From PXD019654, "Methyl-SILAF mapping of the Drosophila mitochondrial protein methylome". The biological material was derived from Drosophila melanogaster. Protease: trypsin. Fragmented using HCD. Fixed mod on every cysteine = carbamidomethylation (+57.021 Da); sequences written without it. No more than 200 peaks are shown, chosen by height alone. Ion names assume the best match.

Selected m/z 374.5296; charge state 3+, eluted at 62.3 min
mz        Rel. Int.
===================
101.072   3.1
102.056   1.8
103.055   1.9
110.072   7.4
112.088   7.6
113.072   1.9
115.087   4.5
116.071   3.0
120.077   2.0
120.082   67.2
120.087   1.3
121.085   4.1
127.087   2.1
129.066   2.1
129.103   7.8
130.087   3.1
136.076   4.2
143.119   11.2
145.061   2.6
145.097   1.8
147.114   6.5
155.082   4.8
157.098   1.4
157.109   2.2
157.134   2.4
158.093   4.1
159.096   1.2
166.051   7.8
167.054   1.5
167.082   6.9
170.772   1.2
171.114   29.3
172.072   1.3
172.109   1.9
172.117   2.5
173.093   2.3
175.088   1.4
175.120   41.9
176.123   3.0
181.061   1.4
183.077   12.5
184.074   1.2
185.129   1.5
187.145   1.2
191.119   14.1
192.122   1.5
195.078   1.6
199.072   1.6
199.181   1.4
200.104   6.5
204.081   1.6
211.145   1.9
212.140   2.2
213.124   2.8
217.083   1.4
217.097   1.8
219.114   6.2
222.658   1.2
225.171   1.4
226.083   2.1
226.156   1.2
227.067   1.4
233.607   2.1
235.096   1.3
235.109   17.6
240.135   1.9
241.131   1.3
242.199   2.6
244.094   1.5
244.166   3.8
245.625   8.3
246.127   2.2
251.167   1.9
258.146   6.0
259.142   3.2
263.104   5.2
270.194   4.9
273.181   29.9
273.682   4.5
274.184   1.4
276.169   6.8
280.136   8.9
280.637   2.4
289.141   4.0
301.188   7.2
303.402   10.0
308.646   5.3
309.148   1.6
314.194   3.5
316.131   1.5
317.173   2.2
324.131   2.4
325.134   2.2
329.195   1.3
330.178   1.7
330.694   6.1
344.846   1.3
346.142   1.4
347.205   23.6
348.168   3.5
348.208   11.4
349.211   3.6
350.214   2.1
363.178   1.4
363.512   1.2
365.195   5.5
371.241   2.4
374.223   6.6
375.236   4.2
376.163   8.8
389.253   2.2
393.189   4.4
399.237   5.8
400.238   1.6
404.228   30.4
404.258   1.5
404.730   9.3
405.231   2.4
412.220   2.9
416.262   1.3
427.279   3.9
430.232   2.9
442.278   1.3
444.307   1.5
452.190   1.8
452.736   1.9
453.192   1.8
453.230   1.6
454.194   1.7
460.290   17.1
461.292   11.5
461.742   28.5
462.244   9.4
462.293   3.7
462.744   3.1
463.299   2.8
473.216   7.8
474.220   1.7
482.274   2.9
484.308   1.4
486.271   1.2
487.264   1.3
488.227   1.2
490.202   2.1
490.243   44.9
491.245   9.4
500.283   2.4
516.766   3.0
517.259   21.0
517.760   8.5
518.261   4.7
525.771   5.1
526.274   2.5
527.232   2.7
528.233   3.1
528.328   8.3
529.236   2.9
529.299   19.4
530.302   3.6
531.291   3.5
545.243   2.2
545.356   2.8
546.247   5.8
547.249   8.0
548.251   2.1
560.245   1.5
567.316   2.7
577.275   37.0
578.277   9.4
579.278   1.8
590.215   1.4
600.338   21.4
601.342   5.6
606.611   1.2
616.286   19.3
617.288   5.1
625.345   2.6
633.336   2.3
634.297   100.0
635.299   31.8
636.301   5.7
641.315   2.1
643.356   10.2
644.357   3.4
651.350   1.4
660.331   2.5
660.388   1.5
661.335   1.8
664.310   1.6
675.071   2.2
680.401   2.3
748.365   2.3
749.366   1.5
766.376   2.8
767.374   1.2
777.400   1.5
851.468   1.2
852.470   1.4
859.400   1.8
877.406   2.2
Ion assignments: 175.12 y1 +R, 444.31 y3 +LR, 222.66 y3++, 545.36 y4 +T, 273.18 y4++, 660.39 y5 +D, 330.69 y5++, 404.23 y6++ +F, 461.74 y7++ +D, 525.77 y8++ +Q, 200.10 b2 +AQ, 157.11 y1-H2O, 158.09 y1-NH3, 314.19 y2-NH3, 427.28 y3-NH3, 528.33 y4-NH3, 643.36 y5-NH3, 452.74 y7-H2O++, 453.23 y7-NH3++, 516.77 y8-H2O++, 517.26 y8-NH3++, 183.08 b2-NH3, 172.11 a2, 371.24 internal-TLR, 486.27 internal-DTLR, 101.07 immonium Q, 112.09 immonium R-NH3, 120.08 immonium F, 121.09 immonium F isotope, 159.10 y1-NH3 isotope, 176.12 y1 isotope, 273.68 y4++ isotope, 274.18 y4++ 2nd isotope, 404.73 y6++ isotope, 405.23 y6++ 2nd isotope, 462.24 y7++ isotope, 462.74 y7++ 2nd isotope, 517.76 y8-NH3++ isotope, 518.26 y8-NH3++ 2nd isotope, 526.27 y8++ isotope, 644.36 y5-NH3 isotope
ID: AQDFDTLRR (0.99)
Elemental formula: C47H76N16O16; Calculated mass: 1120.5625 Da; Intensity explained: 30%; Backbone bonds with an ion: 7 of 8; Protein match: Fat-body protein 1 (Fbp1, Q04691); Species: Drosophila melanogaster; Precursor neutral mass: 1120.567 Da